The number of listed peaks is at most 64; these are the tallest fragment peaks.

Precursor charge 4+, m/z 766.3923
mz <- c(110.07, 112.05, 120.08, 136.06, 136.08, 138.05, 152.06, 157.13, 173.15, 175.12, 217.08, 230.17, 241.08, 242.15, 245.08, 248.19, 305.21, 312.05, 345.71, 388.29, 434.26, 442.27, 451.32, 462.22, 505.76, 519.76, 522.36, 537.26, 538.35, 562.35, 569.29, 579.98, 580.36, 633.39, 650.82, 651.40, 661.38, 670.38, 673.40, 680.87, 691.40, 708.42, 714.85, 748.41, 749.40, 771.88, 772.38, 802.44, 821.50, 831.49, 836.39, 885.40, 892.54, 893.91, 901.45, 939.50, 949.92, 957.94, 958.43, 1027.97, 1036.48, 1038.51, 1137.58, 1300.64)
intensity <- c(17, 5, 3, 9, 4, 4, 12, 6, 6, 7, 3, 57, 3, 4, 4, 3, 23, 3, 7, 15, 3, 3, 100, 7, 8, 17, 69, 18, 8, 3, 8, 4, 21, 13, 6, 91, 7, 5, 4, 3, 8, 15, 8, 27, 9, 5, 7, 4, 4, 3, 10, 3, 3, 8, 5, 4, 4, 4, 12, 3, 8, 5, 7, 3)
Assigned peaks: 451.32: y1 +K(tmtpro) | 580.36: y2 +E | 708.42: y3 +Q | 821.50: y4 +I | 892.54: y5 +A | 442.27: b1 +(tmtpro)-H | 670.38: b3 +ID | 901.45: b5 +C(cam)A | 1038.51: b6 +H | 519.76: b6++ | 1137.58: b7 +V | 569.29: b7++ | 1300.64: b8 +Y | 650.82: b8++ | 714.85: b9++ +Q | 771.88: b10++ +N | 836.39: b11++ +E | 893.91: b12++ +N(deam) | 958.43: b13++ +E | 1036.48: b15++ +VG | 562.35: y2-H2O | 691.40: y3-NH3 | 345.71: y3-H2O++ | 885.40: b12-NH3++ | 949.92: b13-NH3++ | 1027.97: b15-NH3++ | 110.07: Imm-H | 136.08: Imm-Y | 305.21: cleaved tag | 772.38: b10++ iso1
Best hit: (tmtpro)-HIDC(cam)AHVYQNEN(deam)EVGVAIQEK(tmtpro) 0.95
Modified residues: a TMTpro tag on the N-terminus, carbamidomethylation on C4, deamidation on N12 and a TMTpro tag on K21
Monoisotopic mass: 3061.5424 Da
Error: -0.8 ppm
Bonds covered: 17 of 20
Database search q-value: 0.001
From protein: Aldo-keto reductase family 1 member B1 (AKR1B1, P15121)
Position in protein: 42-62
Taxon: Homo sapiens
Measured neutral mass: 3061.540 Da
Order taken from the database: I2-D3, C4-A5, V14-G15

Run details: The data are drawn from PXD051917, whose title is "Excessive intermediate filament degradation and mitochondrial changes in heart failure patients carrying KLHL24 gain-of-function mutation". In terms of species, the sample is from Homo sapiens. Peptides were generated by digestion with trypsin. Spectra were recorded on Orbitrap Exploris 480 using HCD fragmentation.